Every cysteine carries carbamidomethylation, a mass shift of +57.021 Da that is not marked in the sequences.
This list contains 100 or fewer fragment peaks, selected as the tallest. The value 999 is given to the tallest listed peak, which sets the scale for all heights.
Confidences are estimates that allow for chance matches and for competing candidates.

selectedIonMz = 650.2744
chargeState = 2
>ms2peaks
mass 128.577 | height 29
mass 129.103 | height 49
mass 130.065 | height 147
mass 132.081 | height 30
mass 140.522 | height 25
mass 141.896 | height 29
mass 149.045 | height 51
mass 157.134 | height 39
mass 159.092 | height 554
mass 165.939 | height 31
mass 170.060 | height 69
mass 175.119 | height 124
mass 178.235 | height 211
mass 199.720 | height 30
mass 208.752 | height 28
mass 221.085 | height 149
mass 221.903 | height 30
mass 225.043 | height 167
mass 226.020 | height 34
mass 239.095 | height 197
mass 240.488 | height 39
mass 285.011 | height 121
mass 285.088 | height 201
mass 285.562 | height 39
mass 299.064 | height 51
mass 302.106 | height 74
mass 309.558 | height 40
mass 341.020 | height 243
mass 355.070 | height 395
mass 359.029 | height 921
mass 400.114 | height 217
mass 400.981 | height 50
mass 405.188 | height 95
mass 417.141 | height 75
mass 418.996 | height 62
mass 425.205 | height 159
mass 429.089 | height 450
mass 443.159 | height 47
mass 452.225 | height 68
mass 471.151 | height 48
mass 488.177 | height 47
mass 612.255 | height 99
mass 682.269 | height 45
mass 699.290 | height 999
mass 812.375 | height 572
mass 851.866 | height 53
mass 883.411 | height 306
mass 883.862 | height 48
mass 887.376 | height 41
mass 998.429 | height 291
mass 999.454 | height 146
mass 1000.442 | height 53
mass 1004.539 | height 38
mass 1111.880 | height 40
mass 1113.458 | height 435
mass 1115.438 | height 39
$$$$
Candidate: WDDAISCYNR
Probability correct: 0.99
Molecular formula: C55H78N16O19S
Monoisotopic mass: 1298.5350 Da
Precursor mass error: -0.6 ppm
Share of listed intensity explained: 42%
Cleavages seen: 8 of 9
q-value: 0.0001
Organism: Trichoplusia ni
Observed mass: 1298.534 Da
Order not fixed by the main ion series: Y8-N9
Ion assignments: 699.290 [y5] | 812.375 [y6] | 159.092 [imm W] | 1113.458 [y9] | 883.411 [y7] | 998.429 [y8] | 175.119 [y1] | 612.255 [y4] | 417.141 [b3] | 452.225 [y3] | 488.177 [b4] | 682.269 [y5-NH3]

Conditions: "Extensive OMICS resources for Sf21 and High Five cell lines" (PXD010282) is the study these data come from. Species in the dataset: Spodoptera frugiperda and Trichoplusia ni. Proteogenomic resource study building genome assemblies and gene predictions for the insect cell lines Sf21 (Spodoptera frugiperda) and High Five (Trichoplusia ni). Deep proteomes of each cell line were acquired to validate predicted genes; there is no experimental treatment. Experimental condition: strain: High Five; material: cells; extract: tryptic peptides, high pH reversed-phase prefractionated; method: MaxQuant Andromeda peak list, HCD FTMS. Protease used: trypsin. Charge deconvolution was applied to those fragments whose charge was readable.